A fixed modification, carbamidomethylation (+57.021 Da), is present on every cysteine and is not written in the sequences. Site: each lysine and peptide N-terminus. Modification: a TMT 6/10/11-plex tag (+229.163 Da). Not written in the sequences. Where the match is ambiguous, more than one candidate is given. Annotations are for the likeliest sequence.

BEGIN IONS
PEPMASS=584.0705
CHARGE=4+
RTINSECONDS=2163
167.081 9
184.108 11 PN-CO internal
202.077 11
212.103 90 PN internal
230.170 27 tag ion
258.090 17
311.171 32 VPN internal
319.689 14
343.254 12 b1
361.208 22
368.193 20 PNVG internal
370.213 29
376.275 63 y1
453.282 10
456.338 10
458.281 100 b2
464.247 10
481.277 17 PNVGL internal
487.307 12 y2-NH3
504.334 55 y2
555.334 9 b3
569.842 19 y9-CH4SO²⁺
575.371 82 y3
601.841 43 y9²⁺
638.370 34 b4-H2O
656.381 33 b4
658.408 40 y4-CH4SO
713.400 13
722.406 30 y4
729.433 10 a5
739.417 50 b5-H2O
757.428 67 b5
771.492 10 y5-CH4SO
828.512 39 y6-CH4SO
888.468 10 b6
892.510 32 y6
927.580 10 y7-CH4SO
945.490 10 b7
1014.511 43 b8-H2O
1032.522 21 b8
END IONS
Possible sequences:
- LDPTTMGSVPNVGLM[+15.9949]AQK (prob. 99%)
PTMs: oxidation on M15
Precursor mass error: -0.3 ppm
Share of listed intensity explained: 88%
Backbone bonds with an ion: 14 of 17
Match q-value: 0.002
Neutral mass: 2332.253 Da

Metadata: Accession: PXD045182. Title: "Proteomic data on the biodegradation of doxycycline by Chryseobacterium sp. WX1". Sample origin: Chryseobacterium sp. P567. The sample: strain: WX1; material: cells; time: 24 h; medium: doxycycline degradation medium. Proteins were subjected to digestion with trypsin. The instrument in this experiment was Orbitrap Exploris 480; ions were fragmented by HCD.